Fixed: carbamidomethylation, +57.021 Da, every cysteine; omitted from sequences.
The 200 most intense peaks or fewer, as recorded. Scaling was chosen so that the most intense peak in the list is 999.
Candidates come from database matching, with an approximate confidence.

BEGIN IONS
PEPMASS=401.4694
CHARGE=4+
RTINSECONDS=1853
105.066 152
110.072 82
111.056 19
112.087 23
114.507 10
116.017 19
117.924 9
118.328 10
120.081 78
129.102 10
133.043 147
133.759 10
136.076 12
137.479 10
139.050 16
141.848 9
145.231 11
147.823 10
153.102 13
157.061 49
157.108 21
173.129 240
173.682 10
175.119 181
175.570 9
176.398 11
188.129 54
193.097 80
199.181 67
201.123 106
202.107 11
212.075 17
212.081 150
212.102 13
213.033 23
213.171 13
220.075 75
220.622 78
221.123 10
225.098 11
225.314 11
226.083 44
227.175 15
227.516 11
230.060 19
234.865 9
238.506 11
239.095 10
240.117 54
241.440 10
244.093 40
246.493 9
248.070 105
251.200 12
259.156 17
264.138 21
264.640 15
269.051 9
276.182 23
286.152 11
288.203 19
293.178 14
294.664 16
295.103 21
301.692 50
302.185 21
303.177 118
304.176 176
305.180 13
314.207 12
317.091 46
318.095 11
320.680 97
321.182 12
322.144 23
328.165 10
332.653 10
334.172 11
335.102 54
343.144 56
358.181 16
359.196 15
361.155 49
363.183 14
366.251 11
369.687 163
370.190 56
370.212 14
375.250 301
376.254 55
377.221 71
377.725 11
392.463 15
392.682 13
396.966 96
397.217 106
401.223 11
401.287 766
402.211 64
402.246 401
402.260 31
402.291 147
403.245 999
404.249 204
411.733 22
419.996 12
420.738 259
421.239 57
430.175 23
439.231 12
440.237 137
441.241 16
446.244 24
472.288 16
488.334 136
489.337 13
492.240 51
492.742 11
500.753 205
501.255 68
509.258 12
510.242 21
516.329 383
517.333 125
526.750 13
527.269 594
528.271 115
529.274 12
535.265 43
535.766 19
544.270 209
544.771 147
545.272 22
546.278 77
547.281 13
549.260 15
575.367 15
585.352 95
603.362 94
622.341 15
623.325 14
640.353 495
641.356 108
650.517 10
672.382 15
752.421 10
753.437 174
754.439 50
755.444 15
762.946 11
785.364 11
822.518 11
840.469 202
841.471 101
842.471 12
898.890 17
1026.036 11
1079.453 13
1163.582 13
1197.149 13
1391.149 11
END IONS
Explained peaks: 175.119 [y1], 303.177 [y2], 440.237 [y3], 220.622 [y3²⁺], 527.269 [y4], 264.138 [y4²⁺], 640.353 [y5], 320.680 [y5²⁺], 753.437 [y6], 377.221 [y6²⁺], 840.469 [y7], 420.738 [y7²⁺], 500.753 [y8²⁺], 334.172 [y8³⁺], 544.270 [y9²⁺], 363.183 [y9³⁺], 304.176 [b2], 403.245 [b3], 516.329 [b4], 603.362 [b5], 302.185 [b5²⁺], 157.108 [y1-H2O], 286.152 [y2-NH3], 509.258 [y4-H2O], 510.242 [y4-NH3], 622.341 [y5-H2O], 623.325 [y5-NH3], 411.733 [y7-H2O²⁺], 492.240 [y8-NH3²⁺], 535.265 [y9-H2O²⁺], 585.352 [b5-H2O], 293.178 [b5-H2O²⁺], 276.182 [a2], 375.250 [a3], 488.334 [a4], 575.367 [a5], 396.966 [precursor-H2O⁴⁺], 173.129 [int(LS-CO)], 199.181 [int(LL-CO)], 201.123 [int(LS)], 220.075 [int(SC-CO)], 225.098 [int(SH)], 227.175 [int(LL)], 230.060 [int(SC-H2O)], 248.070 [int(SC)], 314.207 [int(SLL)], 317.091 [int(SCS-H2O)], 335.102 [int(SCS)], 343.144 [int(LSC-H2O)], 361.155 [int(LSC)], 110.072 [immonium H], 112.087 [immonium R-NH3], 120.081 [immonium F], 133.043 [immonium C(cam)], 221.123 [y3²⁺ M+1], 264.640 [y4²⁺ M+1], 305.180 [b2 M+1], 318.095 [int(SCS-H2O) M+1], 321.182 [y5²⁺ M+1], 376.254 [a3 M+1], 377.725 [y6²⁺ M+1], 397.217 [precursor-H2O⁴⁺ M+1], 404.249 [b3 M+1], 421.239 [y7²⁺ M+1], 441.241 [y3 M+1], 489.337 [a4 M+1], 492.742 [y8-NH3²⁺ M+1], 501.255 [y8²⁺ M+1], 517.333 [b4 M+1], 528.271 [y4 M+1], 529.274 [y4 M+2], 535.766 [y9-H2O²⁺ M+1], 544.771 [y9²⁺ M+1], 545.272 [y9²⁺ M+2], 641.356 [y5 M+1], 754.439 [y6 M+1], 755.444 [y6 M+2], 841.471 [y7 M+1], 842.471 [y7 M+2]
Proposed peptide: RFVLSCSLLSHQR
Estimated probability: 99%
Runners-up: nothing close
Elemental formula: C69H115N23O19S
Theoretical neutral mass: 1601.8460 Da
Precursor mass error: +1.5 ppm
Bonds covered: 11 of 12
Protein match: Zinc finger protein 48 (ZNF48, Q96MX3)
Protein positions: 283-295
Protein's organism: Homo sapiens
Observed mass: 1601.848 Da

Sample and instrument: Sample species: Homo sapiens. Deep site-specific mapping of SUMO2/3 acceptor lysines in human U2OS cells using a lysine-deficient (K0) SUMO enrichment strategy, with analysis of co-modification by phosphorylation and other PTMs. Replicate preparations in several series were analysed both unfractionated and as peptide fractions. The sample: strain: U2OS; material: cells; method: Q Exactive HF; fraction: F6. Proteins were digested with trypsin. Fragmentation used: HCD.